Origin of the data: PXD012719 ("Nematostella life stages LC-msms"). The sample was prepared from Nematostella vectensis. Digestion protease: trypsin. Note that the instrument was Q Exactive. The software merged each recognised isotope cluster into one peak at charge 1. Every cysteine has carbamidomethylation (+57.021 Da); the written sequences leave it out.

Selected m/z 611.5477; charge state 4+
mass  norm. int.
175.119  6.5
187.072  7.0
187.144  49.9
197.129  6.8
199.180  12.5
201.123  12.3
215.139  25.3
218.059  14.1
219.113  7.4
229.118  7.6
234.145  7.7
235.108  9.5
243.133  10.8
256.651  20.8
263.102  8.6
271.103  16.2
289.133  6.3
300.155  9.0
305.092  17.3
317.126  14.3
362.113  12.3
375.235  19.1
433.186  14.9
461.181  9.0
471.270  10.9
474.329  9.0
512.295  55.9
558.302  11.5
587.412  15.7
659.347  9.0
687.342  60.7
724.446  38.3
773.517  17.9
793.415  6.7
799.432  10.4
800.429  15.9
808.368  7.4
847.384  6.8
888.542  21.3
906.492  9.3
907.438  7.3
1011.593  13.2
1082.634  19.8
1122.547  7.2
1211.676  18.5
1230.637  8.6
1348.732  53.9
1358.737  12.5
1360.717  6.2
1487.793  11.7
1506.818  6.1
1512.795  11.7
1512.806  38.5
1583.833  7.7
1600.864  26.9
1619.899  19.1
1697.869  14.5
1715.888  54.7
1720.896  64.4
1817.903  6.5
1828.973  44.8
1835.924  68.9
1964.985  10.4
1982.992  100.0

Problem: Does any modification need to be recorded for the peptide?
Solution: None to report.

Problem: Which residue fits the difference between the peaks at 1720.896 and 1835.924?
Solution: The gap comes to 115.028. The residue that fits is aspartate (D), residue mass 115.027.

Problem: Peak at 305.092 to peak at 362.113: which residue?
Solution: The residue matching the gap of 57.021 is glycine (G), residue mass 57.021.

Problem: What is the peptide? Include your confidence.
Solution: SGCGVFDGSEVHEASSILVHLSR - near certain, 99%

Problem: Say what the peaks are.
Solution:
175.119: y(1)
201.123: SI internal
218.059: GC internal
229.118: EV internal
235.108: FD-CO internal
256.651: y(4)^2
263.102: FD internal
305.092: b(3)
317.126: CGV internal
362.113: b(4)
375.235: y(3)
433.186: a(5)
461.181: b(5)
512.295: y(4)
724.446: y(6)
1011.593: y(9)
1082.634: y(10)
1211.676: y(11)
1348.732: y(12)
1720.896: y(16)
1817.903: y(17)-H2O
1835.924: y(17)
1964.985: y(18)-H2O
1982.992: y(18)

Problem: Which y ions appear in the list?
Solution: y1, y3, y4, y6, y9, y10, y11, y12, y16, y17 and y18.